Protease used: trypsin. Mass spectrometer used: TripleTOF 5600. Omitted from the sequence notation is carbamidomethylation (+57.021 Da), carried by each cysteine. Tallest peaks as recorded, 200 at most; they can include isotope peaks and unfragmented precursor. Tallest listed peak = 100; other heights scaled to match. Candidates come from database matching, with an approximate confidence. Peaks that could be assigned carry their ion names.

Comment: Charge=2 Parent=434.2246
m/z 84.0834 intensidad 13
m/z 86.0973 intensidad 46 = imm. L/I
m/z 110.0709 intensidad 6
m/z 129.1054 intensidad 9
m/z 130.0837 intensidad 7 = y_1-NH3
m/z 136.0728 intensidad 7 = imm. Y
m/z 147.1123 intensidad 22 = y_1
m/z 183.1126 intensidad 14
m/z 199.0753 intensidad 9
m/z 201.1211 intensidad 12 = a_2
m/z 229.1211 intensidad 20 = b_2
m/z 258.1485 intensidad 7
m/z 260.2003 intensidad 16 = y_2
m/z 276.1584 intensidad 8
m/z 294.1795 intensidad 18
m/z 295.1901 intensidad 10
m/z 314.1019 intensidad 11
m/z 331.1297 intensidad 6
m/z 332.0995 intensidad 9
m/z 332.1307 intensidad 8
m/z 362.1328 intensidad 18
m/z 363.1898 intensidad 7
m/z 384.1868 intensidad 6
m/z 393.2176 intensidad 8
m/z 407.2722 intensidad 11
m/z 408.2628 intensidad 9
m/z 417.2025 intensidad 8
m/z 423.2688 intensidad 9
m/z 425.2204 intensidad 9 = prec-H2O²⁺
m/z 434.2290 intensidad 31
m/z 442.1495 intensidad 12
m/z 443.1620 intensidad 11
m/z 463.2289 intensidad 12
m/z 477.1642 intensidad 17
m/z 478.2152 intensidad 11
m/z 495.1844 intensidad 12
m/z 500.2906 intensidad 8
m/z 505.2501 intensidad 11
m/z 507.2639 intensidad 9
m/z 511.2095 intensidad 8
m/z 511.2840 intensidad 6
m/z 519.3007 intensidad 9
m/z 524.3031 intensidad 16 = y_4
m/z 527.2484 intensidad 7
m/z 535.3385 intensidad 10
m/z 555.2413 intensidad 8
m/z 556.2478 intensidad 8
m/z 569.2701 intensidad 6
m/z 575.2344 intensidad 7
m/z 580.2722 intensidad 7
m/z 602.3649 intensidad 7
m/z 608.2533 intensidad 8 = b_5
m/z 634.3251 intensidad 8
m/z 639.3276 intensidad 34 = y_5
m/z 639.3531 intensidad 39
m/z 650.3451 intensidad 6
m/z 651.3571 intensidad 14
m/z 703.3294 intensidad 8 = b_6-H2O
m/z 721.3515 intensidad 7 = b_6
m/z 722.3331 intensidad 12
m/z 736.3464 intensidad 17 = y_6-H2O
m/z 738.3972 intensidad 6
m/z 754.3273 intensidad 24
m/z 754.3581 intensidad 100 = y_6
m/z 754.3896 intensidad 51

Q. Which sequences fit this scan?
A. LDDTYIK, probability 0.95

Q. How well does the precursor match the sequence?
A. Expected m/z 434.2266; deviation -4.5 ppm.

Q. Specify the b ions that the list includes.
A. b2, b5 and b6.